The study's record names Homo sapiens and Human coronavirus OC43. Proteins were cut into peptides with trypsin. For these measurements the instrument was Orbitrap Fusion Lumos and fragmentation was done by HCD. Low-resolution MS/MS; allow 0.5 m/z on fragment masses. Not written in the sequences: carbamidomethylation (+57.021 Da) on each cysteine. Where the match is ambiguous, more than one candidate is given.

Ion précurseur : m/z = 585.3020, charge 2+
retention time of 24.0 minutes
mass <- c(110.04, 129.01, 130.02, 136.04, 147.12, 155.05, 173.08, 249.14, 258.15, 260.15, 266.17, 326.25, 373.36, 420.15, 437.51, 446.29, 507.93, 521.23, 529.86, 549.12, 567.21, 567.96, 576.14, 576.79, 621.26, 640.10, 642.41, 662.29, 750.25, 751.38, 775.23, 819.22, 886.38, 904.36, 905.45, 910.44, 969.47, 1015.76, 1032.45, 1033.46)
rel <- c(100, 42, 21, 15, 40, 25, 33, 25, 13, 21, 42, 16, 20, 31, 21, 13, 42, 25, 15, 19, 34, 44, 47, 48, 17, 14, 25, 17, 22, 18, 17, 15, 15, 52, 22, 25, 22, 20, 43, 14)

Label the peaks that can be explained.
147.12  y1
260.15  y2
420.15  y3
549.12  y4
662.29  y5
775.23  y6
904.36  y7
1032.45  y8
266.17  b2
621.26  b5
750.25  b6
910.44  b7
129.01  y1-H2O
886.38  y7-H2O
249.14  b2-NH3
507.93  b4 or y8-H2O++
576.14  p-H2O++
905.45  y7 M+1
1033.46  y8 M+1

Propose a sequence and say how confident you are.
HQELLECLK, probability 99%

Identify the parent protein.
Pericentrin (PCNT, O95613, Homo sapiens), residues 1309 to 1317.

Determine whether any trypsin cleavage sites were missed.
It has none.

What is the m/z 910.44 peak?
That's b7 at m/z 910.44, in other words the first 7 residues (HQELLEC), charge 1+.

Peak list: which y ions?
y1, y2, y3, y4, y5, y6, y7 and y8.